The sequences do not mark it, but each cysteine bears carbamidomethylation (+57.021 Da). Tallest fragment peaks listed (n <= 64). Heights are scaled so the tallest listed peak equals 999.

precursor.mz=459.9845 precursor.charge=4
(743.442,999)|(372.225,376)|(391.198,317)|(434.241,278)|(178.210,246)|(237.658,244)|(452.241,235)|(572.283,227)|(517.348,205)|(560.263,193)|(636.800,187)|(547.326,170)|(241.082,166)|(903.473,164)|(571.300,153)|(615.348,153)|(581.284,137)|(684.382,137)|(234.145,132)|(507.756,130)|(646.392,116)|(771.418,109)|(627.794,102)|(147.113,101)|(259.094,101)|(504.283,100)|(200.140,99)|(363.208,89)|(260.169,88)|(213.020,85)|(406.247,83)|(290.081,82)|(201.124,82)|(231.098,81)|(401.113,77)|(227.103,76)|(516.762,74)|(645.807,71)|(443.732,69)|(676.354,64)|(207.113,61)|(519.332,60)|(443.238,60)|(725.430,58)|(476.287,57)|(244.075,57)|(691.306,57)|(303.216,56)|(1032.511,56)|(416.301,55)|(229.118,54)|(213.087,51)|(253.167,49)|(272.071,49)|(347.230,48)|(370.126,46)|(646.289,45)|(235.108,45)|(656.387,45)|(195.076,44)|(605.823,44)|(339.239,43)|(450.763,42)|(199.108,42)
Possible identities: {"AKAYLEEECPETLRK": "firm, 99%"}
Modifications: only the fixed ones; Monoisotopic mass: 1835.9087 Da; Bonds covered: 12 of 14; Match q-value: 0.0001; Measured neutral mass: 1835.909 Da; Order not fixed by the main ion series: A1-K2, A3-Y4
Peaks accounted for:
(743.442,999) <y6+>|(372.225,376) <y6++>|(391.198,317) <n/a>|(434.241,278) <b4+>|(178.210,246) <n/a>|(237.658,244) <n/a>|(452.241,235) <y7++>|(572.283,227) <y9-H2O++>|(517.348,205) <y4+>|(560.263,193) <n/a>|(636.800,187) <y10-H2O++>|(547.326,170) <b5+>|(241.082,166) <internal EE-H2O>|(903.473,164) <y7+>|(571.300,153) <n/a>|(615.348,153) <n/a>|(581.284,137) <y9++>|(684.382,137) <n/a>|(234.145,132) <n/a>|(507.756,130) <y8-H2O++>|(646.392,116) <y5+>|(771.418,109) <n/a>|(627.794,102) <n/a>|(147.113,101) <y1+>|(259.094,101) <internal EE>|(504.283,100) <n/a>|(200.140,99) <b2+>|(363.208,89) <n/a>|(260.169,88) <n/a>|(213.020,85) <n/a>|(406.247,83) <a4+>|(290.081,82) <internal EC>|(201.124,82) <n/a>|(231.098,81) <internal ET>|(401.113,77) <n/a>|(227.103,76) <internal PE>|(516.762,74) <y8++>|(645.807,71) <y10++>|(443.732,69) <y7-NH3++>|(676.354,64) <n/a>|(207.113,61) <internal AY-CO>|(519.332,60) <a5+>|(443.238,60) <y7-H2O++>|(725.430,58) <y6-H2O+>|(476.287,57) <internal KAYL>|(244.075,57) <n/a>|(691.306,57) <n/a>|(303.216,56) <y2+>|(1032.511,56) <y8+>|(416.301,55) <y3+>|(229.118,54) <n/a>|(213.087,51) <internal ET-H2O>|(253.167,49) <b3-H2O+>|(272.071,49) <internal EC-H2O>|(347.230,48) <n/a>|(370.126,46) <n/a>|(646.289,45) <n/a>|(235.108,45) <internal AY>|(656.387,45) <n/a>|(195.076,44) <n/a>|(605.823,44) <n/a>|(339.239,43) <n/a>|(450.763,42) <n/a>|(199.108,42) <internal PE-CO>

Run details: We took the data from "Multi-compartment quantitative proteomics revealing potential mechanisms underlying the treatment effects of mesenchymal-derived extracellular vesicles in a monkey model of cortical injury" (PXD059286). Origin (species): Macaca mulatta. The sample: material: depleted plasma; health: cortical injury of primary motor cortex; time: 14 days after injury (before second infusion). The proteins underwent trypsin digestion. MS instrument: Orbitrap Fusion Lumos | fragmentation: HCD.